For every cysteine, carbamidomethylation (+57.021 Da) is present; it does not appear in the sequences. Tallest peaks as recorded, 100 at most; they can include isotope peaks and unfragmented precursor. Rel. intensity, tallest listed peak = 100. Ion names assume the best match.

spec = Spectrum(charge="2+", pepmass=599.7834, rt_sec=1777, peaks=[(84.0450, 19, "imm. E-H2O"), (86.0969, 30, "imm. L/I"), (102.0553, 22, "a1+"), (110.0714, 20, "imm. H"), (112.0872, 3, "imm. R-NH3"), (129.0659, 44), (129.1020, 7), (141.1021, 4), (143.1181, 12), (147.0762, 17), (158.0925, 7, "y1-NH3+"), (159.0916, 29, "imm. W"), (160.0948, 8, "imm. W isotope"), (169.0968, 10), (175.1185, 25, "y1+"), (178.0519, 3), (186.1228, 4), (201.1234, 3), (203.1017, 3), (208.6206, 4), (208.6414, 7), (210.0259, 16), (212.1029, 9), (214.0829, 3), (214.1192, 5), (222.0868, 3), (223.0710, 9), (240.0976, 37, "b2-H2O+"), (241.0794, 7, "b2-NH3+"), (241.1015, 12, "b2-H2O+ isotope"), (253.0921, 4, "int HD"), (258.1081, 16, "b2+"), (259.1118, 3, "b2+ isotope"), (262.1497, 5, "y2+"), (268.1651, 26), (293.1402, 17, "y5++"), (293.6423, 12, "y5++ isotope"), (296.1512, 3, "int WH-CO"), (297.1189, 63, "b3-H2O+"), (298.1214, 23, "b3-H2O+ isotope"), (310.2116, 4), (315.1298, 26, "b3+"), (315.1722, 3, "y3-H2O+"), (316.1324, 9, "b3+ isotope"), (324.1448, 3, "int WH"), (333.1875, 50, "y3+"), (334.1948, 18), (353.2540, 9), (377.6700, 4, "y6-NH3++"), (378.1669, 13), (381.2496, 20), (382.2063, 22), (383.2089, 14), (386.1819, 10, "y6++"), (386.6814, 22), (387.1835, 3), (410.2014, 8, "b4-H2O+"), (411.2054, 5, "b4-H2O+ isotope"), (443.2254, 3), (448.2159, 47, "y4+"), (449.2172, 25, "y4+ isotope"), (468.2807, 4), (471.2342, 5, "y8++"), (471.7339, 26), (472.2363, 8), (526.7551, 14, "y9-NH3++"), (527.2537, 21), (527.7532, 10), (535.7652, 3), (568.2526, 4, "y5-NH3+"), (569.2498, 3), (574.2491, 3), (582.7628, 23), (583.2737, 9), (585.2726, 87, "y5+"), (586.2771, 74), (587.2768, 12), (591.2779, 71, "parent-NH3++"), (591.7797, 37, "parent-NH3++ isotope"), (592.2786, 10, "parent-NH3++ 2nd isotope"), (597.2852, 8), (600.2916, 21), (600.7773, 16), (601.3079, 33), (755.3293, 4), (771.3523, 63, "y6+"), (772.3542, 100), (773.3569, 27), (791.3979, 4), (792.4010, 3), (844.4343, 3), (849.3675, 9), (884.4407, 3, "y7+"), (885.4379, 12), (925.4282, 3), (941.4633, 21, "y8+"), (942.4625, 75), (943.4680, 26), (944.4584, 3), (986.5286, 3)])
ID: EQGLWHDASR 99%
Formula: C51H75N17O17 | Precursor mass error: -0.4 ppm | Intensity explained: 50% | Cleavages seen: 8 of 9 | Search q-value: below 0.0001 | Source protein: Aconitate hydratase A (RAM_25225, A0A9R0NZK6) | Residues the ladder does not order: E1-Q2

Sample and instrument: Species: Amycolatopsis mediterranei S699. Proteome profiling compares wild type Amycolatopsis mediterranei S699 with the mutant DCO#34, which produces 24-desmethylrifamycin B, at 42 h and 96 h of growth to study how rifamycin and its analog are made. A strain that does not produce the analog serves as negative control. Recorded for this sample: material: cells. Digestion enzyme: trypsin. MS instrument: Q Exactive.